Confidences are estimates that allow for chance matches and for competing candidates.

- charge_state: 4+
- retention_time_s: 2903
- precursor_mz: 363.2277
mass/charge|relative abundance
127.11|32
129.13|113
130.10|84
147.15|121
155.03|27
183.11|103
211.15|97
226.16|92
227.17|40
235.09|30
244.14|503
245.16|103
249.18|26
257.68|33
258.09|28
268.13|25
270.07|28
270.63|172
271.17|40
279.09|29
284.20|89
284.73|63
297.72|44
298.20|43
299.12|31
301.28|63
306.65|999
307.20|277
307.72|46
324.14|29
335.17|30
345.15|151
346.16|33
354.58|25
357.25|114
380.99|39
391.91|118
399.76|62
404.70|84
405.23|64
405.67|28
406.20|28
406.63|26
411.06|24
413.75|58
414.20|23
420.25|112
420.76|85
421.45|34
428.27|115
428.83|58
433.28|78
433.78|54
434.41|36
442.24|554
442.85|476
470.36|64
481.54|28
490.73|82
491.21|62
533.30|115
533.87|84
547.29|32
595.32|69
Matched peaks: y1 at 147.15; y2 at 244.14; y3 at 357.25; y4 at 470.36; y5^2 at 284.20; y8^2 at 420.25; b5^2 at 306.65; b8^2 at 442.24; b9^2 at 490.73; y2-H2O at 226.16; b7-H2O^2 at 404.70; a1 or y1-H2O at 129.13
Suggested sequence: RRLADLTGPIIPK
Posterior probability: 99%
Modifications: none
Elemental formula: C65H116N20O17
Monoisotopic mass: 1448.8827 Da
Cleavages seen: 6 of 12
Source protein: Tropomodulin-1 (TMOD1, P28289)
Organism: Homo sapiens
Residues whose order the peaks leave open: R1-D5, L6-G8

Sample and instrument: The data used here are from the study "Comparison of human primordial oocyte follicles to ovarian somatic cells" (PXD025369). The biological material was derived from Homo sapiens. Sample conditions: clinical group: ovarian surgery patients. Peptides were generated by digestion with trypsin. Mass spectrometer: Orbitrap Eclipse. Fragmentation method: HCD. Fragment m/z values are accurate only to about 0.5.